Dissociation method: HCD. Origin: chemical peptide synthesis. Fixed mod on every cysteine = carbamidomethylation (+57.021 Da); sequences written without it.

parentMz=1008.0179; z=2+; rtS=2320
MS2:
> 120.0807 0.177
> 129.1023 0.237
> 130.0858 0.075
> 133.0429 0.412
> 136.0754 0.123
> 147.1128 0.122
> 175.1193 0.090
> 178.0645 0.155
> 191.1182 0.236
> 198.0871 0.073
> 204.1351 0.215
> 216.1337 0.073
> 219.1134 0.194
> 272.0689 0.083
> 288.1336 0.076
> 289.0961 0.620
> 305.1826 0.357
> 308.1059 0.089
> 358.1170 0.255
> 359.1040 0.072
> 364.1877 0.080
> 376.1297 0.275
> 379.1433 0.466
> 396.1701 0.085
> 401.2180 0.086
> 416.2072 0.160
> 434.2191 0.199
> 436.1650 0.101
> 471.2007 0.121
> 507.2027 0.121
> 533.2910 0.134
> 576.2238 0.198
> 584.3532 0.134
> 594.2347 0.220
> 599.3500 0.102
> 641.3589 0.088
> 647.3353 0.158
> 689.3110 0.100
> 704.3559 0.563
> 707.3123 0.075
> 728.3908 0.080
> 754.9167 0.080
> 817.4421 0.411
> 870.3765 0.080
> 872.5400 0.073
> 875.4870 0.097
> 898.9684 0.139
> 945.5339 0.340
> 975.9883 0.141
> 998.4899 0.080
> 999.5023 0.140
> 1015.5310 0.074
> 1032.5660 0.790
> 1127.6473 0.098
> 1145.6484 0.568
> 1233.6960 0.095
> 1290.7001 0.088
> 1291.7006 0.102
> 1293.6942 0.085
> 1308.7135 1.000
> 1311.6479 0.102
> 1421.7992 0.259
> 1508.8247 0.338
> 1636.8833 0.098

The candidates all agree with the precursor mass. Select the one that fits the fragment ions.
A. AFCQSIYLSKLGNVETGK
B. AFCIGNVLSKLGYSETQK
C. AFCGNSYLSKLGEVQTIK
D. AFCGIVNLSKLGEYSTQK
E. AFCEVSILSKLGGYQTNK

A, i.e. AFCQSIYLSKLGNVETGK.

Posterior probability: 99%
Identified fragments: 147.1128 [y1], 204.1351 [y2], 305.1826 [y3], 434.2191 [y4], 533.2910 [y5], 647.3353 [y6], 704.3559 [y7], 817.4421 [y8], 945.5339 [y9], 1032.5660 [y10], 1145.6484 [y11], 1308.7135 [y12], 1421.7992 [y13], 1508.8247 [y14], 754.9167 [y14^2+], 1636.8833 [y15], 898.9684 [y16^2+], 219.1134 [b2], 379.1433 [b3], 507.2027 [b4], 594.2347 [b5], 707.3123 [b6], 870.3765 [b7], 129.1023 [y1-H2O], 130.0858 [y1-NH3], 416.2072 [y4-H2O], 1015.5310 [y10-NH3], 1127.6473 [y11-H2O], 1290.7001 [y12-H2O], 1291.7006 [y12-NH3], 576.2238 [b5-H2O], 689.3110 [b6-H2O], 191.1182 [a2], 999.5023 [precursor-NH3^2+], 216.1337 [SK internal], 289.0961 [CQ internal], 308.1059 [FC internal], 358.1170 [CQS-H2O internal], 364.1877 [SIY internal], 376.1297 [CQS internal], 436.1650 [FCQ internal], 120.0807 [F immonium], 133.0429 [C(cam) immonium], 136.0754 [Y immonium]